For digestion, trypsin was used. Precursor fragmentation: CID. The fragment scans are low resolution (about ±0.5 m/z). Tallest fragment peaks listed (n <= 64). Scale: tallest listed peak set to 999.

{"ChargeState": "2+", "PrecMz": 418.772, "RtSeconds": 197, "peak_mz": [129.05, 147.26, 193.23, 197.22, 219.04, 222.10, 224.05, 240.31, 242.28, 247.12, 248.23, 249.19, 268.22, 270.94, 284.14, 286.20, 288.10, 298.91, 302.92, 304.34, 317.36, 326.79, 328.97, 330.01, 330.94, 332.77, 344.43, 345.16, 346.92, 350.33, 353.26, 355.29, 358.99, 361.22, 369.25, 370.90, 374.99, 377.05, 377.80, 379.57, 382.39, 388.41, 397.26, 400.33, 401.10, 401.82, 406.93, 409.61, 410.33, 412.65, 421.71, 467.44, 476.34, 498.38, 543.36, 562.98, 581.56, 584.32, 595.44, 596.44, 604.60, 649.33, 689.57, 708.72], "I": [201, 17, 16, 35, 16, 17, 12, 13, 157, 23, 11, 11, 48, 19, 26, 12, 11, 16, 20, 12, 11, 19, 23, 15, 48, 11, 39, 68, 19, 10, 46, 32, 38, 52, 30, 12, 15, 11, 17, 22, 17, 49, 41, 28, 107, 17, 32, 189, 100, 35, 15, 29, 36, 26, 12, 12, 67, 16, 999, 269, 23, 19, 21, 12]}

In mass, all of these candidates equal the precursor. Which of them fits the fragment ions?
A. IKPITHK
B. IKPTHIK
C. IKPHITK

It's C: IKPHITK.

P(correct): 95%
Fragment annotation: 361.22 [y3], 498.38 [y4], 595.44 [y5], 242.28 [b2], 476.34 [b4], 129.05 [y1-H2O], 409.61 [parent-H2O++], 596.44 [y5 isotope]